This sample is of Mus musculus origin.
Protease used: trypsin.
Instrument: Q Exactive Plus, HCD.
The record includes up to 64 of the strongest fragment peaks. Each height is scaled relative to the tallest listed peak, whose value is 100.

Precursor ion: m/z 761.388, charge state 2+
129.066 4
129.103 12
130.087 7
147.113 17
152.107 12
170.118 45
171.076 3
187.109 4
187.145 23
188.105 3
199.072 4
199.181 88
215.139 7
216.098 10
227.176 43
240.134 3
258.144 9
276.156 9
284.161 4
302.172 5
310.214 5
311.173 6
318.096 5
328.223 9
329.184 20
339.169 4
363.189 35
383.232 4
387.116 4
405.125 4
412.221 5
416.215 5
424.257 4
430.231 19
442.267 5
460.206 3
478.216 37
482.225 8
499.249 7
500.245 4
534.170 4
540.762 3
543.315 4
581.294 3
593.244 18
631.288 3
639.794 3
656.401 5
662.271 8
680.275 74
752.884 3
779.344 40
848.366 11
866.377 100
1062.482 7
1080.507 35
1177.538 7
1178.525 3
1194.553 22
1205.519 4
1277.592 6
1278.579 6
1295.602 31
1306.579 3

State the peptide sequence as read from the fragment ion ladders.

The precursor m/z of 761.388 at charge 2+ translates to a neutral mass of 1520.761 Da.

For the y series, read from the C-terminus and start from water plus a proton (19.018):
y1 147.113: +128.095 = K
y2 276.156: +129.043 = E
y3 363.189: +87.033 = S
y4 478.216: +115.027 = D
y5 593.244: +115.028 = D
y6 680.275: +87.031 = S
y7 779.344: +99.069 = V
y8 866.377: +87.033 = S
y 1080.507: +214.130 = a gap, perhaps L/I + T
y 1194.553: +114.046 = N
y 1295.602: +101.049 = T
Last y ion to whole peptide (MH+): 226.17 = possibly L/I + L/I

Starting from a proton (1.007), the b series reads from the N-terminus:
b2 227.176: +226.169 = possibly L/I + L/I
b3 328.223: +101.047 = T
b4 442.267: +114.044 = N
b 656.401: +214.134 = a gap, perhaps L/I + T

Result: <226.169>TN<214.134>SVSDDSEK, incomplete where a mass is shown.

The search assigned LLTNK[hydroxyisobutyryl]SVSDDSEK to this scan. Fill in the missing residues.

Gap 226.169 -> LL (226.168)
Gap 214.134 -> K[hydroxyisobutyryl] (214.132)
The peptide's calculated mass is 1520.757 Da.

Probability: 0.90
Ions assigned:
866.377	y8
199.181	a2
680.275	y6
227.176	b2
779.344	y7
478.216	y4
1080.507	y9
363.189	y3
1295.602	y11
187.145	LT-CO internal
1194.553	y10
329.184	NK[hydroxyisobutyryl] internal
430.231	TNK[hydroxyisobutyryl] internal
593.244	y5
147.113	y1
129.103	y1-H2O
848.366	y8-H2O
216.098	TN internal
258.144	y2-H2O
276.156	y2
328.223	b3
662.271	y6-H2O
215.139	LT internal
130.087	y1-NH3
1278.579	y11-NH3
1277.592	y11-H2O
442.267	b4
310.214	b3-H2O
318.096	SDD internal
416.215	NK[hydroxyisobutyryl]S internal
656.401	b5
302.172	K[hydroxyisobutyryl]S internal
412.221	TNK[hydroxyisobutyryl]-H2O internal
284.161	K[hydroxyisobutyryl]S-H2O internal
543.315	LTNK[hydroxyisobutyryl] internal
424.257	b4-H2O
405.125	SDDS internal
187.109	SV internal
540.762	y9^2
460.206	y4-H2O
639.794	y11-NH3^2
188.105	TN-CO internal